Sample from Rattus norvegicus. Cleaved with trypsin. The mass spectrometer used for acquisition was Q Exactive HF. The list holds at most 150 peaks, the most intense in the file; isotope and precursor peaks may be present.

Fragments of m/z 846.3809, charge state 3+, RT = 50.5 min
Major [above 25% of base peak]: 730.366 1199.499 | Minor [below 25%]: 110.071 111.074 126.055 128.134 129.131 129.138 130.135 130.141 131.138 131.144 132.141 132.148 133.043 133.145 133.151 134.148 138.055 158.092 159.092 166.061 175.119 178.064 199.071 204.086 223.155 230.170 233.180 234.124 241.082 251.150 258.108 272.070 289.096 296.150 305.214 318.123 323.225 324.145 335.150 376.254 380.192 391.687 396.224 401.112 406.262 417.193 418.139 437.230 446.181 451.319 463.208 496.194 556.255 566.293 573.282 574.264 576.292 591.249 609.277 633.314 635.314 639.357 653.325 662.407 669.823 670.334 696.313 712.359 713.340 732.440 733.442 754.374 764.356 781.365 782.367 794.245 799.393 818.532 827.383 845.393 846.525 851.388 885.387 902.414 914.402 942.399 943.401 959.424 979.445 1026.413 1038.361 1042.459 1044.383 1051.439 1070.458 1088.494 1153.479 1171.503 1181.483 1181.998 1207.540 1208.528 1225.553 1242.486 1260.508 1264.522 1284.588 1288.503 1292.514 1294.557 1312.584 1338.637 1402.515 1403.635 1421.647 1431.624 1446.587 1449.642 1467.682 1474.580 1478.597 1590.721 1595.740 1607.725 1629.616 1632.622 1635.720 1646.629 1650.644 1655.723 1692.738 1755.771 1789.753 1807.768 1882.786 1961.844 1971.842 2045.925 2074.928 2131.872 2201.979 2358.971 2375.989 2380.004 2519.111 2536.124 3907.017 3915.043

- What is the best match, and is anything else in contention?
  (+304.21)-TC(+57.02)SEC(+57.02)QELHWGDPGLQC(+57.02)R (prob. 0.99)

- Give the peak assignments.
  - imm. H, 110.07
- imm. H isotope, 111.07
- reporter, 128.13
- reporter, 129.13
- reporter, 129.14
- reporter, 130.14
- reporter, 130.14
- reporter, 131.14
- reporter, 131.14
- reporter, 132.14
- reporter, 132.15
- imm. C(cam), 133.04
- reporter, 133.15
- reporter, 133.15
- reporter, 134.15
- y1-NH3, 158.09
- imm. W, 159.09
- y1, 175.12
- LH-CO internal, 223.16
- LH internal, 251.15
- QE internal, 258.11
- C(+57.02)Q internal, 289.10
- HW-CO internal, 296.15
- intact tag, 305.21
- y2-NH3, 318.12
- HW internal, 324.15
- y2, 335.15
- ELH internal, 380.19
- PGLQ internal, 396.22
- b1, 406.26
- EC(+57.02)Q internal, 418.14
- LHW internal, 437.23
- y3-NH3, 446.18
- y3, 463.21
- HWGD internal, 496.19
- PGLQC(+57.02) internal, 556.26
- b2, 566.29
- y4, 576.29
- y5, 633.31
- b3-H2O, 635.31
- b3, 653.33
- y11++, 669.82
- y6-NH3, 713.34
- y6, 730.37
- a4, 754.37
- b4-H2O, 764.36
- b4, 782.37
- y7-H2O, 827.38
- y8-NH3, 885.39
- y8, 902.41
- a5, 914.40
- b5, 942.40
- b5 isotope, 943.40
- a6, 1042.46
- b6, 1070.46
- y9, 1088.49
- a7, 1171.50
- b7-H2O, 1181.48
- b7, 1199.50
- y10-H2O, 1207.54
- y10-NH3, 1208.53
- y10, 1225.55
- a8, 1284.59
- b8, 1312.58
- y11, 1338.64
- a9, 1421.65
- b9-H2O, 1431.62
- b9, 1449.64
- y12, 1467.68
- y13, 1595.74
- a10, 1607.73
- b10, 1635.72
- b11, 1692.74
- y14, 1755.77
- b12-H2O, 1789.75
- b12, 1807.77
- b14, 1961.84
- y16, 1971.84
- b15, 2074.93
- y17, 2131.87